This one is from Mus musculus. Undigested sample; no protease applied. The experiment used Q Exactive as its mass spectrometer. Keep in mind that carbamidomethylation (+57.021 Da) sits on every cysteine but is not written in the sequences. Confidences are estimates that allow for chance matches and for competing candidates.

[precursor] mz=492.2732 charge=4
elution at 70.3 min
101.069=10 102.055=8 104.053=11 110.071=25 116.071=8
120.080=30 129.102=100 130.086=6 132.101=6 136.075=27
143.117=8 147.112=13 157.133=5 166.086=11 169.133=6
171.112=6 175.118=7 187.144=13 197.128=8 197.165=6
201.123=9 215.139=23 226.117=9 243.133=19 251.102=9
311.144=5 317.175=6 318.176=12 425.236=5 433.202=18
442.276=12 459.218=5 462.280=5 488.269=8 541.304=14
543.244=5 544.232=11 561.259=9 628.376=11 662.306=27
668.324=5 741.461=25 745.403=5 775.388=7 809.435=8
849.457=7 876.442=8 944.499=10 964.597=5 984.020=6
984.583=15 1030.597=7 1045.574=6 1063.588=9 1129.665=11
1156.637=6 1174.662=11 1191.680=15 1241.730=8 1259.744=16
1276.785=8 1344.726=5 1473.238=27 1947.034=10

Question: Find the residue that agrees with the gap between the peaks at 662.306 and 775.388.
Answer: The step is 113.082; leucine or isoleucine (L/I) has residue mass 113.084 and matches it.

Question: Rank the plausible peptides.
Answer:
1) KLGAHDNLKLTITQDGNK (firm)

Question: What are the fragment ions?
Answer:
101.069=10 [n/a] 102.055=8 [n/a] 104.053=11 [n/a] 110.071=25 [immonium H] 116.071=8 [n/a]
120.080=30 [n/a] 129.102=100 [y1-H2O] 130.086=6 [y1-NH3] 132.101=6 [n/a] 136.075=27 [n/a]
143.117=8 [n/a] 147.112=13 [y1] 157.133=5 [n/a] 166.086=11 [n/a] 169.133=6 [n/a]
171.112=6 [n/a] 175.118=7 [n/a] 187.144=13 [n/a] 197.128=8 [n/a] 197.165=6 [n/a]
201.123=9 [n/a] 215.139=23 [n/a] 226.117=9 [n/a] 243.133=19 [n/a] 251.102=9 [n/a]
311.144=5 [n/a] 317.175=6 [n/a] 318.176=12 [y3] 425.236=5 [b8 2+] 433.202=18 [y4]
442.276=12 [n/a] 459.218=5 [n/a] 462.280=5 [n/a] 488.269=8 [n/a] 541.304=14 [n/a]
543.244=5 [y5-H2O] 544.232=11 [y5-NH3] 561.259=9 [y5] 628.376=11 [n/a] 662.306=27 [y6]
668.324=5 [n/a] 741.461=25 [n/a] 745.403=5 [n/a] 775.388=7 [y7] 809.435=8 [n/a]
849.457=7 [b8] 876.442=8 [y8] 944.499=10 [n/a] 964.597=5 [n/a] 984.020=6 [n/a]
984.583=15 [n/a] 1030.597=7 [n/a] 1045.574=6 [n/a] 1063.588=9 [n/a] 1129.665=11 [n/a]
1156.637=6 [n/a] 1174.662=11 [b11-NH3] 1191.680=15 [b11] 1241.730=8 [n/a] 1259.744=16 [n/a]
1276.785=8 [n/a] 1344.726=5 [n/a] 1473.238=27 [n/a] 1947.034=10 [n/a]

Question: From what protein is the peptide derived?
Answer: Fatty acid-binding protein, intestinal (Fabp2, P55050), residues 30 to 47.

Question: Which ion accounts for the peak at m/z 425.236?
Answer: What appears at m/z 425.236 is b8 2+, namely the first 8 residues (KLGAHDNL), charge 2+.